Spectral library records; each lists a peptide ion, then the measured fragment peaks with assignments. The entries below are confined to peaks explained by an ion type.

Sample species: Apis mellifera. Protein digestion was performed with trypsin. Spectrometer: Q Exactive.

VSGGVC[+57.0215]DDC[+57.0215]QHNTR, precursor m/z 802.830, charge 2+
(133.0431, 4) (imm. C(cam)),(159.1128, 5) (a2),(169.0968, 2) (b2-18),(175.1189, 10) (y1),(187.1079, 4) (b2),(202.0817, 9) (internal SGG),(214.1187, 2) (internal GGV),(226.1187, 3) (b3-18),
(260.1052, 1) (internal VC[+57.0215]),(273.1553, 15) (a4),(276.0645, 4) (internal C[+57.0215]D),(276.1653, 8) (y2),(283.1407, 4) (b4-18),(301.1504, 24) (b4),(372.2232, 7) (a5),(373.1823, 2) (y3-17),
(390.2087, 19) (y3),(391.0905, 5) (internal C[+57.0215]DD),(400.2214, 2) (b5),(510.2403, 2) (y4-17),(527.2686, 25) (y4),(638.3016, 2) (y5-17),(652.7565, 4) (y10^2+),(655.3274, 11) (y5),
(681.2665, 5) (y11^2+),(701.2653, 2) (y12-17^2+),(744.2935, 4) (y13-18^2+),(798.3335, 2) (y6-17),(815.3608, 33) (y6),(913.3527, 4) (y7-17),(930.3876, 26) (y7),(1028.3773, 4) (y8-17),
(1045.4070, 33) (y8),(1187.4348, 5) (y9-18),(1188.4215, 14) (y9-17),(1205.4414, 100) (y9),(1215.4387, 2) (b11),(1304.4993, 8) (y10),(1361.5490, 2) (y11),(1418.5575, 27) (y12),
(1505.5940, 24) (y13)
P(correct): 99%

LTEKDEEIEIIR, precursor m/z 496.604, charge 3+
(175.1187, 53) (y1),(187.1437, 18) (a2),(197.1291, 16) (b2-18),(215.1381, 23) (b2),(271.1753, 13) (y2-17),(288.2041, 15) (y2),(401.2862, 46) (y3),(512.3177, 15) (y4-18),
(530.3285, 100) (y4),(643.4207, 31) (y5),(754.4452, 6) (y6-18),(772.4468, 20) (y6),(845.3810, 23) (b7),(901.4923, 25) (y7),(998.5084, 6) (y8-18),(1016.5254, 79) (y8),
(1144.6079, 18) (y9)
P(correct): 99%